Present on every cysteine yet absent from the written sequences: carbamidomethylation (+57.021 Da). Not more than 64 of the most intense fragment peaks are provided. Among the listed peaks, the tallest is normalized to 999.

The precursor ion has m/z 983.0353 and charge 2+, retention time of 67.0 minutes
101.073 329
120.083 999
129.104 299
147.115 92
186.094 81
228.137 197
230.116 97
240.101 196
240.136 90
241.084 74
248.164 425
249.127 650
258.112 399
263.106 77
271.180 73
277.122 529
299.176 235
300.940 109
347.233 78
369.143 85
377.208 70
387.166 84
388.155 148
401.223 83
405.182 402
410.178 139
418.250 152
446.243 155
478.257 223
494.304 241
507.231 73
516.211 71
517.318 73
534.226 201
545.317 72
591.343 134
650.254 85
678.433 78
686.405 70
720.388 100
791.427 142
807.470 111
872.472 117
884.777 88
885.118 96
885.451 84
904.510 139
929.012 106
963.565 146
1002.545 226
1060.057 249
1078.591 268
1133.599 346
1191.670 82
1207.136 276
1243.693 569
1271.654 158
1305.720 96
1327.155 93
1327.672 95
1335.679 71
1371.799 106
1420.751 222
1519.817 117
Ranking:
- GGLAFVDNLDGVEAIFVTK - secure, 99%
Molecular formula: C90H141N21O28; Calculated monoisotopic mass: 1964.0255 Da; Intensity explained: 36%; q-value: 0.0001; Organism: Carnobacterium divergens; Observed mass: 1964.056 Da
Explained peaks:
  120.083 imm F
  129.104 y1-H2O
  147.115 y1
  228.137 b3
  248.164 y2
  271.180 a4
  299.176 b4
  347.233 y3
  418.250 a5
  446.243 b5
  494.304 y4
  517.318 a6
  545.317 b6
  678.433 y6
  807.470 y7
  963.565 y9
  1078.591 y10
  1191.670 y11
  1305.720 y12
  1420.751 y13
  1519.817 y14
Further peaks fit a co-eluting peptide: FEQEFFDFLDQEKPEILAEITETK, 3+, precursor 982.83. Ions: b2 277.122, y3 377.208, b3 405.182, y4 478.257, b4 534.226, y5 591.343, y6 720.388, y7 791.427, y8 904.510, y11 1243.693

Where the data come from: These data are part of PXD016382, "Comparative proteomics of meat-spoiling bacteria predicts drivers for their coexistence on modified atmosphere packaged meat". The sample: material: bacterial cells; medium: meat simulation medium; time: exponential growth phase. For digestion, trypsin was used. Data were collected with HCD fragmentation on Q Exactive HF-X.